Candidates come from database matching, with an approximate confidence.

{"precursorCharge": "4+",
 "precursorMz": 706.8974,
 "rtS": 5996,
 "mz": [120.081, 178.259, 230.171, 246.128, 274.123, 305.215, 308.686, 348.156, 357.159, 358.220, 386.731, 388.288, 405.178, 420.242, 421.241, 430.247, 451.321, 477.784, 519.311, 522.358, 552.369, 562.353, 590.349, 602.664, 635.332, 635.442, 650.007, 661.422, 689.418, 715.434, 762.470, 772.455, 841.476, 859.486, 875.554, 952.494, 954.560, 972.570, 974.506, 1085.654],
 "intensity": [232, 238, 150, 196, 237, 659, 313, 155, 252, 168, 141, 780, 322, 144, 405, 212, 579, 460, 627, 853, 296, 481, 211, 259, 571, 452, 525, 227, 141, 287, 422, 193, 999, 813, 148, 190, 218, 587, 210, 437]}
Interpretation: (tmtpro)-VK(tmtpro)NLTEEMAGLDEIIAK(tmtpro) plus a calcium ion in place of two protons (+37.947 Da), site not determined (40%) / none of these (60%)
Measured neutral mass: 2823.560 Da
Fragment matches: 451.321 -> y1; 522.358 -> y2; 635.442 -> y3; 841.476 -> b10 2+; 974.506 -> b12 2+; 305.215 -> cleaved tag

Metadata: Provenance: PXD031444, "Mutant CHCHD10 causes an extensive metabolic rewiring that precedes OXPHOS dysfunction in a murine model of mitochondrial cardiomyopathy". The sample comes from Mus musculus. Experimental condition: material: heart. enzyme=trypsin. Tandem mass spectra were obtained on Orbitrap Fusion Lumos by means of HCD fragmentation.